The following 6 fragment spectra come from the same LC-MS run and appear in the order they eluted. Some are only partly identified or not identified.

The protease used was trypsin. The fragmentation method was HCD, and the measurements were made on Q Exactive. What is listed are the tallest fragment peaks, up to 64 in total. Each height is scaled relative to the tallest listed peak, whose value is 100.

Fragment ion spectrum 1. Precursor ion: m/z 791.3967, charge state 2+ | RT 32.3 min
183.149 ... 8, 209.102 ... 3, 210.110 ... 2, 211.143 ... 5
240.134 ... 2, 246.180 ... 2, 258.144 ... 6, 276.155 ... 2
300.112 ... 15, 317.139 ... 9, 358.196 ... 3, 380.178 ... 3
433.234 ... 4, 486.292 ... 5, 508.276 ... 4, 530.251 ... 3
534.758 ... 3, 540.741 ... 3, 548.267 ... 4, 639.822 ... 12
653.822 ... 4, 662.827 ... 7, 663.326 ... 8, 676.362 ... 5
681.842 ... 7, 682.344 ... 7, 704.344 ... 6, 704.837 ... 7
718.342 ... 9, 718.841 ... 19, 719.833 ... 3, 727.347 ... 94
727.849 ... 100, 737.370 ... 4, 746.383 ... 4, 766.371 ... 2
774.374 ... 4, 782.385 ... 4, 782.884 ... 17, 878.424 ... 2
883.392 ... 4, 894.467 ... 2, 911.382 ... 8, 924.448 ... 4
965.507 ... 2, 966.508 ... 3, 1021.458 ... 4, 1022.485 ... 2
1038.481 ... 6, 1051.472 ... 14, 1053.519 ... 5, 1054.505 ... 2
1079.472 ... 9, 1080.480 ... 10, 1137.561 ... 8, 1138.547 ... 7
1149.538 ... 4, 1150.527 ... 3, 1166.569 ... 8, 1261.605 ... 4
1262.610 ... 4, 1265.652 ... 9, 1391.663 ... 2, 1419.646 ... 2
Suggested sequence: no reliable match

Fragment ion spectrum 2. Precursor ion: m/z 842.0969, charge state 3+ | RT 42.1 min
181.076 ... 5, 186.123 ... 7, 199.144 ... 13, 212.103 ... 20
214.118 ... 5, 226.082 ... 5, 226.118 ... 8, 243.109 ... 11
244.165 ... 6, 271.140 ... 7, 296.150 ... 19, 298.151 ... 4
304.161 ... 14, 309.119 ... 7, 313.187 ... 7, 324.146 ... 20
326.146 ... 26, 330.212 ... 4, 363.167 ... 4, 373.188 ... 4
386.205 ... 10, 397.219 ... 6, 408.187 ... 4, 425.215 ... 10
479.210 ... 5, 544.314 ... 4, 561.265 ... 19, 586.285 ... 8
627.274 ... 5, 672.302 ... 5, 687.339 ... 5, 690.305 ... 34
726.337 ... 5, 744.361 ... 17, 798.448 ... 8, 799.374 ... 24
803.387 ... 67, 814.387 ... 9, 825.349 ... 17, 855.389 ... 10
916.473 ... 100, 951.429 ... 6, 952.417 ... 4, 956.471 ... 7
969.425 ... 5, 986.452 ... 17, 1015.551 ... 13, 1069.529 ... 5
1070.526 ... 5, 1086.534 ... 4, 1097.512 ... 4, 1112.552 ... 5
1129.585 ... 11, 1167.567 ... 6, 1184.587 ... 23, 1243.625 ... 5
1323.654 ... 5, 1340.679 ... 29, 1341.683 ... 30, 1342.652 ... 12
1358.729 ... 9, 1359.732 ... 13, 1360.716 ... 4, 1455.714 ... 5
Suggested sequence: VVNQGTGK[Carbamidomethyl]DLDPNNVIIEQEER
How sure: 55%
Next best: VVNQGTGKD[Carbamidomethyl]LDPNNVIIEQEER (prob. 15%)
Matched peaks, taking the likeliest candidate:
VN-CO internal 186.123
b2 199.144
PN internal 212.103
VN internal 214.118
NQ internal 243.109
y2 304.161
b3 313.187
PNN internal 326.146
PNNV internal 425.215
y4 561.265
y5 690.305
y6 803.387
y7 916.473
b9 956.471
y9-NH3 1112.552
y9 1129.585
b11-NH3 1167.567
b11 1184.587
y10 1243.625
y11-NH3 1323.654
y11 1340.679
y11 isotope 1341.683
y12 1455.714

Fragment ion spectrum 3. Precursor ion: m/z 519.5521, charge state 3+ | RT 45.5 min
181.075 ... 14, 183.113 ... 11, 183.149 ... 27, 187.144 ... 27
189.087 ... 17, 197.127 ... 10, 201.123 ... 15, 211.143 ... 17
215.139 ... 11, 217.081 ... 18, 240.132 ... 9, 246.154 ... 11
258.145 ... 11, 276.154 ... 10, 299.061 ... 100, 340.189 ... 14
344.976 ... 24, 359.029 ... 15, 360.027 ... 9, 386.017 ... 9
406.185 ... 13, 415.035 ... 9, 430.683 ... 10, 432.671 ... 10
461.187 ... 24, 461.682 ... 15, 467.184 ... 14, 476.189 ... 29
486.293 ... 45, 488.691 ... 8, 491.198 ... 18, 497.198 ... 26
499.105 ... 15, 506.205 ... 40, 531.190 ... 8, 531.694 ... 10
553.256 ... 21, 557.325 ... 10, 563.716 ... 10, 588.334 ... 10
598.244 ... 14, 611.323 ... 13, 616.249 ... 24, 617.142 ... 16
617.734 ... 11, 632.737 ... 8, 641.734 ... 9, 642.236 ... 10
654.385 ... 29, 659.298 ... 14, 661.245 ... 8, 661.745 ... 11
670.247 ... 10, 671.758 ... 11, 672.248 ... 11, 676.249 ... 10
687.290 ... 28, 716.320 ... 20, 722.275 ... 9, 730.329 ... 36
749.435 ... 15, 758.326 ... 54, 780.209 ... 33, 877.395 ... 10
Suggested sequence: LTSEDSAVYFC[Carbamidomethyl]AR with a calcium ion in place of two protons (+37.947 Da); the site is not settled
How sure: 40%
Matched peaks:
a2 187.144
b2-H2O 197.127
b2 215.139
y2 246.154
y3 406.185
y4 553.256
y9++ 563.716
y11++ 671.758
y5 716.320
y12++ 722.275

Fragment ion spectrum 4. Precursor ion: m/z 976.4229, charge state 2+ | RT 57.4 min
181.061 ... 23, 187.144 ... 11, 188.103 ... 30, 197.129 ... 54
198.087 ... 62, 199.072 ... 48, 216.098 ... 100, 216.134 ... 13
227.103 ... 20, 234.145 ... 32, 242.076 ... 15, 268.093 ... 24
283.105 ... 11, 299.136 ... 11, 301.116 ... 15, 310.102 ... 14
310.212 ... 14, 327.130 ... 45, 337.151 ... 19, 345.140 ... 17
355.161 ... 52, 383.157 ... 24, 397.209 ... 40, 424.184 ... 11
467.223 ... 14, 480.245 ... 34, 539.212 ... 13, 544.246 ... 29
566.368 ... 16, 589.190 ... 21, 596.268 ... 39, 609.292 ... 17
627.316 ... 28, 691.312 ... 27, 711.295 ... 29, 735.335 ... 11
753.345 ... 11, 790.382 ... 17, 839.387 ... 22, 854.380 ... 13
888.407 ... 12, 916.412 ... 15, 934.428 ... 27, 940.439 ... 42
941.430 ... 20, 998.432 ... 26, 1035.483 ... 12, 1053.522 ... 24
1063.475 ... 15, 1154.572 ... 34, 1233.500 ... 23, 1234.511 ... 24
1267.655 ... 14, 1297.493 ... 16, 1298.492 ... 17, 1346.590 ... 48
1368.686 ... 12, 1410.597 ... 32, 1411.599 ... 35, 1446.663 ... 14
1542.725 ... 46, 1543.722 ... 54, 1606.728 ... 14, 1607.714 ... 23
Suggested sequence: no confident match

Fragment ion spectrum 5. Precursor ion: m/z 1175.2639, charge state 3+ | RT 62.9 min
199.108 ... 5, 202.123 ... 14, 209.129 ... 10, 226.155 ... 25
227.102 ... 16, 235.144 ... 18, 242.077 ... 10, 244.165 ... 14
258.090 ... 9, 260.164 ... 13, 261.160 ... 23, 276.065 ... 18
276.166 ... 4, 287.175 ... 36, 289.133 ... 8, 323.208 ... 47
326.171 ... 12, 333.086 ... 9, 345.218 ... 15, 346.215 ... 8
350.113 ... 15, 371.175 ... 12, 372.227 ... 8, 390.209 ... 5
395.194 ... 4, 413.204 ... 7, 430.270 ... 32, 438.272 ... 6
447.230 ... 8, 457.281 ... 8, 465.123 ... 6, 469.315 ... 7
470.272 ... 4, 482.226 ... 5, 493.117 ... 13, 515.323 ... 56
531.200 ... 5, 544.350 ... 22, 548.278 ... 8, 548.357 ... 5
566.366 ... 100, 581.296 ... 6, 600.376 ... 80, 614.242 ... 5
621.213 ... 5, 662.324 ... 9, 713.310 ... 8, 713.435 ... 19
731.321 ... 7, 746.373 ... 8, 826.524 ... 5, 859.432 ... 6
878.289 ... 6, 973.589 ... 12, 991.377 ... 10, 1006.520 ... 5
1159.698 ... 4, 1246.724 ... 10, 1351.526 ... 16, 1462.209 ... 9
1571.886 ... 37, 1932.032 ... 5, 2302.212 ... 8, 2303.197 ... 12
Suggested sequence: TVERKC[Carbamidomethyl]C[Carbamidomethyl]VEC[Carbamidomethyl]PPC[Carbamidomethyl]PAPPVAGPSVFLFPPKPK via the M+2 peak
How sure: 60%
Matched peaks:
y2-H2O 226.155
y2 244.165
y4 469.315
y5 566.366
y6 713.435
y7 826.524
y8 973.589
y10 1159.698

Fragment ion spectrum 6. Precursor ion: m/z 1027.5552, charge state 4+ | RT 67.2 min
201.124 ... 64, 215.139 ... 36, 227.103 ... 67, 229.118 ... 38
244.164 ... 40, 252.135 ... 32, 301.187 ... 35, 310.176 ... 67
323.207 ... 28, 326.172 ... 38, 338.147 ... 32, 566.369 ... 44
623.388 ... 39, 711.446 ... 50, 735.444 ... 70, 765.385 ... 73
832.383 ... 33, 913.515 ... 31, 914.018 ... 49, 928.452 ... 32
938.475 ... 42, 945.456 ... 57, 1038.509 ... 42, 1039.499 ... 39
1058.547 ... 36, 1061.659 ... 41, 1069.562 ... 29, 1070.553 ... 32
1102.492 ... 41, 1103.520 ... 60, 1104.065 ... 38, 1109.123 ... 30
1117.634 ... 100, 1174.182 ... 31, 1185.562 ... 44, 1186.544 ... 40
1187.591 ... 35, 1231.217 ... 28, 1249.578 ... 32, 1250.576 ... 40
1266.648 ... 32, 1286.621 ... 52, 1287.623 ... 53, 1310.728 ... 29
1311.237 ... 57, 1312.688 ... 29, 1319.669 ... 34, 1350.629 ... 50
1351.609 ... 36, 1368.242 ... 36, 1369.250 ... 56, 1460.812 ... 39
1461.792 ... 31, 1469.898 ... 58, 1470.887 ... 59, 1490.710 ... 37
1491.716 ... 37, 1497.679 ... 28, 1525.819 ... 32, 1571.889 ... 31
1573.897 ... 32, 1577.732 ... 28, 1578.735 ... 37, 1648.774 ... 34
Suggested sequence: KDGNASGTTLLEALDC[Carbamidomethyl]ILPPTRPTDKPLRLPLQDVYK via the M+1 peak
How sure: 35%
Matched peaks:
b2-NH3 227.103
y2 310.176
y12++ 735.444
b9 832.383
b10-NH3 928.452
b10 945.456
b11 1058.547
y19-NH3++ 1109.123
y19++ 1117.634
y20++ 1174.182
b12 1187.591
y22++ 1310.728
y22++ isotope 1311.237
y23++ 1368.242
y12 1469.898